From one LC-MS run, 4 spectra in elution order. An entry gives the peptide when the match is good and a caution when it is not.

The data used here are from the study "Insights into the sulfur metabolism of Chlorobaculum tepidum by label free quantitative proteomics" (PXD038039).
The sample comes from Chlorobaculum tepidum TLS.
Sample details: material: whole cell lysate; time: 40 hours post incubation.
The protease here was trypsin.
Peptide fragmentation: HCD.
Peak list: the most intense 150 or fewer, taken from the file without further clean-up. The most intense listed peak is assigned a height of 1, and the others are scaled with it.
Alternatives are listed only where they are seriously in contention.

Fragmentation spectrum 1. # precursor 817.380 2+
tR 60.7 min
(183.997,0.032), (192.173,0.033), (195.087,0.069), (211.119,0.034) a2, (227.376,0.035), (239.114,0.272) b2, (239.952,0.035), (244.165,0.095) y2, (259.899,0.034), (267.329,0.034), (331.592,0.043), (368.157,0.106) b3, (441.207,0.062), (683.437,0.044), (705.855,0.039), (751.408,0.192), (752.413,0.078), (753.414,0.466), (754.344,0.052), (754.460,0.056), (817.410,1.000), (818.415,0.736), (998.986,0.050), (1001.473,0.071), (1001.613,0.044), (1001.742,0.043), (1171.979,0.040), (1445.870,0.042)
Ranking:
- THEAM[+15.9949]AALAETM[+15.9949]TPK - 0.60

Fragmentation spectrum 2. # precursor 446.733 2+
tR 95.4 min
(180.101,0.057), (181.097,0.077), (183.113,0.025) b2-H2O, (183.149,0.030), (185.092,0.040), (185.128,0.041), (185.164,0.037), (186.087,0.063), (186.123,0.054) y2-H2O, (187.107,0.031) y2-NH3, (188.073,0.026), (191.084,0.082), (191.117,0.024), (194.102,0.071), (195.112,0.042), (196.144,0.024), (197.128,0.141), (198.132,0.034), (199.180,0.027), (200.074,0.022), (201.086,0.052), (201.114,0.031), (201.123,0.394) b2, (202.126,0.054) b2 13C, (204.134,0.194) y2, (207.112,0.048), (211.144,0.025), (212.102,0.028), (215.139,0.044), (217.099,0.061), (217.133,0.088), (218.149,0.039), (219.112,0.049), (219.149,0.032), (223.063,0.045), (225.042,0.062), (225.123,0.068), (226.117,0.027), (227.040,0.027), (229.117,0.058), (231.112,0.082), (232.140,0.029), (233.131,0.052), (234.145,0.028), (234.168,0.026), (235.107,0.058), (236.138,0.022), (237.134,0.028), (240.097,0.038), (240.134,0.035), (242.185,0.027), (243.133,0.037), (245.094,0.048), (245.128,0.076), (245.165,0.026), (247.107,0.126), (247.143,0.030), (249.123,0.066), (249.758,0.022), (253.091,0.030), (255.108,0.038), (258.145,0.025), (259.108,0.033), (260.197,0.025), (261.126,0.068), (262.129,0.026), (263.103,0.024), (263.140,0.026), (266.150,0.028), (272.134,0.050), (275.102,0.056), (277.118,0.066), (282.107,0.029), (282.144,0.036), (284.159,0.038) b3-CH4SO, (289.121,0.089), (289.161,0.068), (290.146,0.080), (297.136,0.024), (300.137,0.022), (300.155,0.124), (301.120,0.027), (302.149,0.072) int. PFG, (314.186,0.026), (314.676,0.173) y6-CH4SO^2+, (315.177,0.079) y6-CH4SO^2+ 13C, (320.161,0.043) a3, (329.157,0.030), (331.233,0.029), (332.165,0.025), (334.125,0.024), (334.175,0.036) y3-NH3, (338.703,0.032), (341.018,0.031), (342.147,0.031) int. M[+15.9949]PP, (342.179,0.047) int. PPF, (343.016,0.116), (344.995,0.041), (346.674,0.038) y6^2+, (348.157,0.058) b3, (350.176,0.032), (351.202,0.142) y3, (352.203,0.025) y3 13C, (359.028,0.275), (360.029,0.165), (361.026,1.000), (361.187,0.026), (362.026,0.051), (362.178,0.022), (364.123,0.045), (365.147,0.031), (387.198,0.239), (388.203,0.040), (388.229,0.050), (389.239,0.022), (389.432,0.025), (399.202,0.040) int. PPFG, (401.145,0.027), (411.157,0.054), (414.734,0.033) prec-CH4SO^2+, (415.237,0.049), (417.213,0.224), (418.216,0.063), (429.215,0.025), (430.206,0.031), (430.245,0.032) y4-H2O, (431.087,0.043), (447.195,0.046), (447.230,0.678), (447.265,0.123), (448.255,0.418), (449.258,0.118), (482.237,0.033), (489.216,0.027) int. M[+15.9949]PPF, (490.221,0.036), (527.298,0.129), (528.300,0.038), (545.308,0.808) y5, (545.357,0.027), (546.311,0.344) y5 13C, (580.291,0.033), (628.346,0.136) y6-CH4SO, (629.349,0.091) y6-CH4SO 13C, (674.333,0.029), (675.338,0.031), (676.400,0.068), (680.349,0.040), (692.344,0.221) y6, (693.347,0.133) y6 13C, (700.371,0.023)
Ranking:
- SIM[+15.9949]PPFGK - 0.95

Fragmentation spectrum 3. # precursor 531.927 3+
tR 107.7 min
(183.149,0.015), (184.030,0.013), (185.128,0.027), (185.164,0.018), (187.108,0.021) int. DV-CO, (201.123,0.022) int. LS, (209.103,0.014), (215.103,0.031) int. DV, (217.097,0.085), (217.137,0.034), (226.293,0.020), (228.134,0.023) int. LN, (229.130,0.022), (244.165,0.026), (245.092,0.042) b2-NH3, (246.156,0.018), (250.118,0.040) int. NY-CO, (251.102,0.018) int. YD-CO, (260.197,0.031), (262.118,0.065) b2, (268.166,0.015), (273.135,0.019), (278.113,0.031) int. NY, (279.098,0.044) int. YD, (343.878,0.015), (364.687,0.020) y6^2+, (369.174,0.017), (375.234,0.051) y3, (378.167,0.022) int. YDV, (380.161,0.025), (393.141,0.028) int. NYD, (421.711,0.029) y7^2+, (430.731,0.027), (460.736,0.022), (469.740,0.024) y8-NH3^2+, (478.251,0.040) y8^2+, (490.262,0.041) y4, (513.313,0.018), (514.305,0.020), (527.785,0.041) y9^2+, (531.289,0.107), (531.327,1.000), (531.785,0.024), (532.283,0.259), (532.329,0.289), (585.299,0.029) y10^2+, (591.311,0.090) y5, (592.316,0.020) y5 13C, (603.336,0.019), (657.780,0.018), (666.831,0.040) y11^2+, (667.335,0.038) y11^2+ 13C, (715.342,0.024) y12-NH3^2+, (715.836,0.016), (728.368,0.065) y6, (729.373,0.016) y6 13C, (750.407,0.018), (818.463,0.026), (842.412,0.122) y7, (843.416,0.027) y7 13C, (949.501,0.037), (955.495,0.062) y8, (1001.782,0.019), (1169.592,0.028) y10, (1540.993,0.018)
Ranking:
- FNYDVLNHTDLSR - 0.99

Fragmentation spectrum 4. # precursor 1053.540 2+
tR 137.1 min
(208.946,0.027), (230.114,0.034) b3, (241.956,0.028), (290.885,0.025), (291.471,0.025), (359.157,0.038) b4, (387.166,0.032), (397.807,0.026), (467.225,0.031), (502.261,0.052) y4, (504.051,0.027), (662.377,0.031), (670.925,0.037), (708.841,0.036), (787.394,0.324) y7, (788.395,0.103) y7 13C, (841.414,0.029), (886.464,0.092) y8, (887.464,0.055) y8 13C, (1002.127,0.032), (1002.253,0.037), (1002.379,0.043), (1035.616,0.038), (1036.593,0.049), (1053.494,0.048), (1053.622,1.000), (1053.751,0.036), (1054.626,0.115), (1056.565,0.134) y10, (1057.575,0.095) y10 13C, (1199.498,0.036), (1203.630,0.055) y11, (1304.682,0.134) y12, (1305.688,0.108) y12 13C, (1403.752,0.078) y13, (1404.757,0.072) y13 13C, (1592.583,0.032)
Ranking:
- SAAESGSLVTFGIVPSTPETR - 0.90